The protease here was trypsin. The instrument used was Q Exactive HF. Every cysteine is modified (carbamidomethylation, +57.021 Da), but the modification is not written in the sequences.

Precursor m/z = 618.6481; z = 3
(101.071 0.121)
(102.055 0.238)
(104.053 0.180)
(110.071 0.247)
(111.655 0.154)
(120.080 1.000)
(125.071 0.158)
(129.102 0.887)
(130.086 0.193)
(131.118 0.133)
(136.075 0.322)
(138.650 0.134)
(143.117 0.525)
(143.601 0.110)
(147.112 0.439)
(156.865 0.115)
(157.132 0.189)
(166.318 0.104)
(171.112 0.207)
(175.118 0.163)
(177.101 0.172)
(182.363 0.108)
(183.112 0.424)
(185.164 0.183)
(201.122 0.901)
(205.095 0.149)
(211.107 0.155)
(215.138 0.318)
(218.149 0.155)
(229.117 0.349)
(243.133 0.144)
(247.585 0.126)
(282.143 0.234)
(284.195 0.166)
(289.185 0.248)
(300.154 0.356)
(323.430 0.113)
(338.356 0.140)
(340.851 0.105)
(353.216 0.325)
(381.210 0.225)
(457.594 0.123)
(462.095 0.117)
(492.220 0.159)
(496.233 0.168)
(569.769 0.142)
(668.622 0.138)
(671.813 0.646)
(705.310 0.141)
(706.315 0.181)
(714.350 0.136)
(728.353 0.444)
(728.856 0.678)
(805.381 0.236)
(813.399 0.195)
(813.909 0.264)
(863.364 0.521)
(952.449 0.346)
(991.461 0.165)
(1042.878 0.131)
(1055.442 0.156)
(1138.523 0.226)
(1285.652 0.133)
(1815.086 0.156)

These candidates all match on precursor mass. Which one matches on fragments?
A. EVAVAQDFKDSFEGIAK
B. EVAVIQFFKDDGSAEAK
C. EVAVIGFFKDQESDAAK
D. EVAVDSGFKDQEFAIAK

C - EVAVIGFFKDQESDAAK. Tally of matched b and y ions: 6 for A, 7 for B, 13 for C and 7 for D.

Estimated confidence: 0.99
Annotated peaks:
147.11,y1
218.15,y2
289.19,y3
863.36,y8
991.46,y9
496.23,y9^2
1138.52,y10
569.77,y10^2
671.81,y12^2
728.35,y13^2
813.40,y15^2
229.12,b2
300.15,b3
129.10,y1-18
130.09,y1-17
211.11,b2-18
282.14,b3-18
381.21,b4-18
102.06,a1
201.12,a2
143.12,int. VA-28
171.11,int. VA
177.10,int. GF-28
205.10,int. GF
284.20,int. AVI
101.07,imm. Q
120.08,imm. F
728.86,y13^2 iso1